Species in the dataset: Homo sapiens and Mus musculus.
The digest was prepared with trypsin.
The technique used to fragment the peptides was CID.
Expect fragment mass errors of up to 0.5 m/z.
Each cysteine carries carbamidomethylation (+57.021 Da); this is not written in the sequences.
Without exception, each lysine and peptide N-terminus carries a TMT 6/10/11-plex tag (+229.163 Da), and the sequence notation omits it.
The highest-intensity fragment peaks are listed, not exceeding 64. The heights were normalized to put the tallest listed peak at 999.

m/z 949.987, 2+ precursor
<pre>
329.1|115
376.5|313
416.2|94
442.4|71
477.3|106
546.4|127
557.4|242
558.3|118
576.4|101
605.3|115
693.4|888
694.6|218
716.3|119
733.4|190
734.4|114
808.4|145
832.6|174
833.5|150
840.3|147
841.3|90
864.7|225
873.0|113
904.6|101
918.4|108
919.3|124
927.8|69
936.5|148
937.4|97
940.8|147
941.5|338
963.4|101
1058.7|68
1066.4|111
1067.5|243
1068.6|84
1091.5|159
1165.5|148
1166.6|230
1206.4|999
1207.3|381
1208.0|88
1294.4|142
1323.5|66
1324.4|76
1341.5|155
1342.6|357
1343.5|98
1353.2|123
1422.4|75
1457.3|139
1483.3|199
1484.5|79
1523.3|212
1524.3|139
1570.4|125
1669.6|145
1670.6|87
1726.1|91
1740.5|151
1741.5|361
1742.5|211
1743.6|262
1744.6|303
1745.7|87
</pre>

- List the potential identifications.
  WCCQVQDFGLK
Certainty: 99%
Other contenders: none close

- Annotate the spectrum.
  1206.4 b7, 693.4 y4, 1207.3 b7 iso1, 376.5 y1, 694.6 y4 iso1, 1091.5 b6, 936.5 y6, 940.8 parent-H2O²⁺, 808.4 y5, 546.4 y3, 918.4 y6-H2O, 576.4 b2, 963.4 b5, 937.4 y6 iso1, 416.2 b1, 1323.5 y9

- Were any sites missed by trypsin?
  None were missed.

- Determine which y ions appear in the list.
  y1, y3, y4, y5, y6 and y9.

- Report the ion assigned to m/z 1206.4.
  The peak at m/z 1206.4 is the ion b7, which here means the first 7 residues (WCCQVQD), charge 1+.